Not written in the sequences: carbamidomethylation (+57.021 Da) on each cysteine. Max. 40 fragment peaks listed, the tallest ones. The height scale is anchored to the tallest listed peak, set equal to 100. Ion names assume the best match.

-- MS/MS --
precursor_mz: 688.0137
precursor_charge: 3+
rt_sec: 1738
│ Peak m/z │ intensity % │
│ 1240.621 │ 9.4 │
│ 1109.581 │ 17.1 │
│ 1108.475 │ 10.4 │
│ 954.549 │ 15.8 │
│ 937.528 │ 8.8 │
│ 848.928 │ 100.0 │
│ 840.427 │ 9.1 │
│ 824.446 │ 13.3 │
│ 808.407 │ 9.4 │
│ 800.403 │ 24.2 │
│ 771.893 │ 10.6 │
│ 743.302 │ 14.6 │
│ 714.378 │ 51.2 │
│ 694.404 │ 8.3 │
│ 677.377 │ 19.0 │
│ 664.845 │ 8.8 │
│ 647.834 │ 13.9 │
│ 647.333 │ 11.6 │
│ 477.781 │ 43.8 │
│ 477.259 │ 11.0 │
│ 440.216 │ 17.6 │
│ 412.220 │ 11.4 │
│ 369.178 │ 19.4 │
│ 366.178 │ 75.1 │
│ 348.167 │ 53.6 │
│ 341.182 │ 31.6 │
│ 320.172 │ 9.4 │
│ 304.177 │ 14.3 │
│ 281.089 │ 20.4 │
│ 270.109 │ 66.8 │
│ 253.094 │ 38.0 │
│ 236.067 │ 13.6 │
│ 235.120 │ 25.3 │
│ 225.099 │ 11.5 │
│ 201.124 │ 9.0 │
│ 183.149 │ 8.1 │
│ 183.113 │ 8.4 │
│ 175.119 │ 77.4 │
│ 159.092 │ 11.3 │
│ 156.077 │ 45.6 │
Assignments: 175.12 = y1; 201.12 = a2; 225.10 = int. DH-CO; 235.12 = int. HP; 253.09 = int. DH; 270.11 = int. PGD; 320.17 = int. YR; 348.17 = b3-H2O; 366.18 = b3; 369.18 = int. PGDV; 440.22 = int. PGDVA; 477.26 = y3-NH3; 477.78 = y7++; 664.85 = y11++; 677.38 = y5-NH3; 694.40 = y5; 714.38 = y12++; 771.89 = y13++; 800.40 = y14++; 824.45 = y6-NH3; 848.93 = y15++; 937.53 = y7-NH3; 954.55 = y7; 1108.48 = b11; 1109.58 = y9-NH3; 1240.62 = y10-NH3
Rank 1: LDHPGDVAMGDLFTVYRR
Posterior probability: 90%
Modifications: none
Molecular formula: C91H140N26O27S
Monoisotopic mass: 2061.0102 Da
Matched intensity: 77%
Backbone bonds with an ion: 8 of 17
Species: Nitrospira moscoviensis
Order not shown by the fragments: L1-H3, A8-D11, L12-F13, T14-R17

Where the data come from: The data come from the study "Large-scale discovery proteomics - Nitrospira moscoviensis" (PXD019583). The sample is from Nitrospira moscoviensis. The sample: strain: M-1; genome: NZ_CP011801.1; material: cells; medium: NOB mineral salts medium with nitrite; setting: membrane bioreactor, steady state; extract: membrane protein fraction (DDM solubilised). The protein sample was treated with trypsin for digestion. Instrument: Q Exactive.